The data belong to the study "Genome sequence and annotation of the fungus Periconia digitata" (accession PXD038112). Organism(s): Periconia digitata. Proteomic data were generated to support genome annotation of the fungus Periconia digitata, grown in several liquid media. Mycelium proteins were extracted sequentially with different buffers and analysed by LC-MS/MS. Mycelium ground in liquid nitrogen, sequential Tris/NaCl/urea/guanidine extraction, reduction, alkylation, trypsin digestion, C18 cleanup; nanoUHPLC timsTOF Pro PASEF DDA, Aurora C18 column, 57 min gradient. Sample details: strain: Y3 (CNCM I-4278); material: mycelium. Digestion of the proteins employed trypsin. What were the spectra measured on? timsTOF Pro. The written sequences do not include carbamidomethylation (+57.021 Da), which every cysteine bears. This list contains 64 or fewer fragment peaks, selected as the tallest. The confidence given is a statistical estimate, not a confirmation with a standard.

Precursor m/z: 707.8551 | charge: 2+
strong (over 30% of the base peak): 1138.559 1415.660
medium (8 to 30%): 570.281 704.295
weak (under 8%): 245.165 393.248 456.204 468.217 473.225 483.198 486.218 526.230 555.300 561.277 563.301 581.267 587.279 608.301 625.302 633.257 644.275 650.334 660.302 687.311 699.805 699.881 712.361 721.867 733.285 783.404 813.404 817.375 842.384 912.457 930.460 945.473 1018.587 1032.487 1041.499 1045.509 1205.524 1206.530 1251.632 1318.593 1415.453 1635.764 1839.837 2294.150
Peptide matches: {"YIPEVYSELSSK": "almost certain, 99%"}
Monoisotopic mass: 1413.7028 Da
Share of listed intensity explained: 38%
Bond coverage: 7 of 11
Source protein: ABC1 atypical kinase-like domain-containing protein (PDIGIT_LOCUS8757, A0A9W4UJ74)
Location: 318-329
Species: Periconia digitata
Specificity: one end was not made by the enzyme
Residues whose order the peaks leave open: E8-K12
Identified fragments: 563.301 -> y5, 650.334 -> y6, 813.404 -> y7, 912.457 -> y8, 1041.499 -> y9, 1138.559 -> y10, 1251.632 -> y11, 561.277 -> y10-NH3++